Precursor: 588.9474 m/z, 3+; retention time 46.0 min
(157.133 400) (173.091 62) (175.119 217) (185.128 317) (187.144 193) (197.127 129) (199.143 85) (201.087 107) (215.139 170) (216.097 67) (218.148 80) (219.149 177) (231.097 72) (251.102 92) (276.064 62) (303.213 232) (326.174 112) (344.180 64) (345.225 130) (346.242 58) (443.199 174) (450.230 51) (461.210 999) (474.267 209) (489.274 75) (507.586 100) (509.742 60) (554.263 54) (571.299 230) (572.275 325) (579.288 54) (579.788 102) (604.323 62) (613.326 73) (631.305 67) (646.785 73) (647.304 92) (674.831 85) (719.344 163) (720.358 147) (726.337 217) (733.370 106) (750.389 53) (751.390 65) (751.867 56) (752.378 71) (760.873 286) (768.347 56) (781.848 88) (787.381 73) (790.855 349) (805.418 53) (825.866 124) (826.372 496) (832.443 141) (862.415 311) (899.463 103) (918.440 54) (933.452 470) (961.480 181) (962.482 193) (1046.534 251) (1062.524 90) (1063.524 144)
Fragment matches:
* 218.148 = y2 +AK
* 346.242 = y3 +K
* 604.323 = y5 +EE
* 733.370 = y6 +E
* 862.415 = y7 +E
* 933.452 = y8 +A
* 1046.534 = y9 +L
* 631.305 = y11(2+) +SQ
* 674.831 = y12(2+) +S
* 726.337 = y13(2+) +C
* 790.855 = y14(2+) +E
* 826.372 = y15(2+) +A
* 185.128 = b2 +IA
* 579.288 = y10-NH3(2+)
* 781.848 = y14-H2O(2+)
* 157.133 = a2
First choice: IAECSSQLAEEEEKAK
P(correct): 99%
Modified residues: none; Monoisotopic mass: 1763.8247 Da; Mass error: -2.5 ppm; Explained intensity: 34%; Organism: Cricetulus griseus; Stretches of unproven order: S6-Q7, A15-K16

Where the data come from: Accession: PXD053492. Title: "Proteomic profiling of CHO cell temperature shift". Sample: Cricetulus griseus. The sample: strain: CHO-K1 (monoclonal antibody producing); material: cells; medium: SFM-II; treatment: 37 °C (no shift). Digest: trypsin. Fragmentation by HCD; spectra measured on Orbitrap Eclipse.